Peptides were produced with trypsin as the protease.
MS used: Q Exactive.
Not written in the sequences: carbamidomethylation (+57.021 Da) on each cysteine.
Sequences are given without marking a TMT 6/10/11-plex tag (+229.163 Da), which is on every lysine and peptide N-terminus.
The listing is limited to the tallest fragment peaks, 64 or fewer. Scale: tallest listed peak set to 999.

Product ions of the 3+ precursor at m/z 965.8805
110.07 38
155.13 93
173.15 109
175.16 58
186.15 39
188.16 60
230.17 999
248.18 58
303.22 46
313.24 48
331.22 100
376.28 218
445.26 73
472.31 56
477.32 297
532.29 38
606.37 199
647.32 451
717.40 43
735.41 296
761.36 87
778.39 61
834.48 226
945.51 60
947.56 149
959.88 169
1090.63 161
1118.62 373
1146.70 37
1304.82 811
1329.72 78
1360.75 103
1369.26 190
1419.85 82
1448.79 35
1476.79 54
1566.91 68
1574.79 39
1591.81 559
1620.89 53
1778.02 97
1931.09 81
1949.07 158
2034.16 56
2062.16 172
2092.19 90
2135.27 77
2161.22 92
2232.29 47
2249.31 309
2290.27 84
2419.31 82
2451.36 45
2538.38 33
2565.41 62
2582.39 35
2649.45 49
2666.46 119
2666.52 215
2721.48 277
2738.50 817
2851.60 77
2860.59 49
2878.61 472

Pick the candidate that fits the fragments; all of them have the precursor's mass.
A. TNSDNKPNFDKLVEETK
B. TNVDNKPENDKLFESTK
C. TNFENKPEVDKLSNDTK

Chosen: A (TNSDNKPNFDKLVEETK). Compare the matched b and y ions: 28 for A, 7 for B and 7 for C.

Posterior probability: 0.99
Annotation:
mz,ion
376.28,y1
477.32,y2
606.37,y3
735.41,y4
834.48,y5
947.56,y6
1304.82,y7
1419.85,y8
1566.91,y9
1778.02,y11
2135.27,y12
2249.31,y13
2451.36,y15
2565.41,y16
331.22,b1
445.26,b2
532.29,b3
647.32,b4
761.36,b5
1118.62,b6
1329.72,b8
1476.79,b9
1591.81,b10
1949.07,b11
2062.16,b12
2161.22,b13
2290.27,b14
2419.31,b15
717.40,y4-H2O
2232.29,y13-NH3
1574.79,b10-NH3
303.22,a1
1090.63,a6
1448.79,a9
2034.16,a12
959.88,parent-H2O³⁺
472.31,internal NK
230.17,tag ion